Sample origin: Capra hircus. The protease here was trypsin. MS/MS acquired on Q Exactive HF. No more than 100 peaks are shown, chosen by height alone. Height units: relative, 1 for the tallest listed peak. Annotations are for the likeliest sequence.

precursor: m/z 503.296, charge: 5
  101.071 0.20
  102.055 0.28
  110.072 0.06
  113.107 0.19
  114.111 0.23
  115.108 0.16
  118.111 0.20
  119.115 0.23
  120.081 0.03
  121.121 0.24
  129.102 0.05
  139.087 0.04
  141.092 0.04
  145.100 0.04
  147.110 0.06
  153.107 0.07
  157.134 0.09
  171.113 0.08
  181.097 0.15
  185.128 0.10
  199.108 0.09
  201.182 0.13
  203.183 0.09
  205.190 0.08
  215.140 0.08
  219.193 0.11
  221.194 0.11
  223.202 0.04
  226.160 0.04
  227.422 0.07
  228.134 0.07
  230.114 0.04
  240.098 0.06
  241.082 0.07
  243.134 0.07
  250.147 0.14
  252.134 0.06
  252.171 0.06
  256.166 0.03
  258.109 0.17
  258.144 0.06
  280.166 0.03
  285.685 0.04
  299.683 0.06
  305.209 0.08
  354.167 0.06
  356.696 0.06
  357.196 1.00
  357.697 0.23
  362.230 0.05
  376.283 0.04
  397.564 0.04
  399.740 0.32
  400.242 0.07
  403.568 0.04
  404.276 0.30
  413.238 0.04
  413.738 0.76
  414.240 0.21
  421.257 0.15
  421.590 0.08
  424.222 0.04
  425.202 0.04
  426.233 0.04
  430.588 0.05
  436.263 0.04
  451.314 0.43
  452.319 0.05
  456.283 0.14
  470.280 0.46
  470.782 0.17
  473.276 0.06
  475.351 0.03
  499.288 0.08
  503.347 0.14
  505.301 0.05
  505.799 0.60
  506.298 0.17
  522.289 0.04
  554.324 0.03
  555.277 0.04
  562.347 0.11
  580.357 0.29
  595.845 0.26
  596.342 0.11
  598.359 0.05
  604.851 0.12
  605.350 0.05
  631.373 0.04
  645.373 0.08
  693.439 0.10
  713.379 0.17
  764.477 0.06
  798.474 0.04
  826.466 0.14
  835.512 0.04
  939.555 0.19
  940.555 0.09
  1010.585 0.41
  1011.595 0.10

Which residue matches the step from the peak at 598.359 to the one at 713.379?
The two peaks differ by 115.020; this matches aspartate (D), residue mass 115.027.

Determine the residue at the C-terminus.
K = lysine.

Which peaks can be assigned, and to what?
451.314 -> y1; 226.160 -> y1^2; 580.357 -> y2; 693.439 -> y3; 764.477 -> y4; 835.512 -> y5; 362.230 -> b1; 499.288 -> b2; 250.147 -> b2^2; 598.359 -> b3; 299.683 -> b3^2; 713.379 -> b4; 357.196 -> b4^2; 826.466 -> b5; 413.738 -> b5^2; 939.555 -> b6; 470.280 -> b6^2; 1010.585 -> b7; 505.799 -> b7^2; 554.324 -> b8^2; 604.851 -> b9^2; 562.347 -> y2-18; 595.845 -> b9-18^2; 645.373 -> b10-18^2; 798.474 -> a5; 157.134 -> internal-LA-28; 171.113 -> internal-PT-28; 181.097 -> internal-PT-18; 185.128 -> internal-LA; 199.108 -> internal-PT; 215.140 -> internal-EL-28; 228.134 -> internal-VQ; 230.114 -> internal-QE-28; 240.098 -> internal-QE-18; 243.134 -> internal-EL; 256.166 -> internal-LAA; 258.109 -> internal-QE; 413.238 -> internal-DILA; 426.233 -> internal-PTVQ; 555.277 -> internal-PTVQE; 101.071 -> immonium Q; 102.055 -> immonium E; 110.072 -> immonium H; 305.209 -> cleaved tag; 113.107 -> reporter; 114.111 -> reporter; 115.108 -> reporter; 118.111 -> reporter; 119.115 -> reporter; 121.121 -> reporter; 357.697 -> b4^2 M+1; 414.240 -> b5^2 M+1; 452.319 -> y1 M+1; 470.782 -> b6^2 M+1; 506.298 -> b7^2 M+1; 596.342 -> b9-18^2 M+1; 605.350 -> b9^2 M+1; 940.555 -> b6 M+1; 1011.595 -> b7 M+1

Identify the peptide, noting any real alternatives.
[+304.2054]-GHVDILAPTVQELAALEK[+304.2054] [99%]

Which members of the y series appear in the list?
y1, y2, y3, y4 and y5.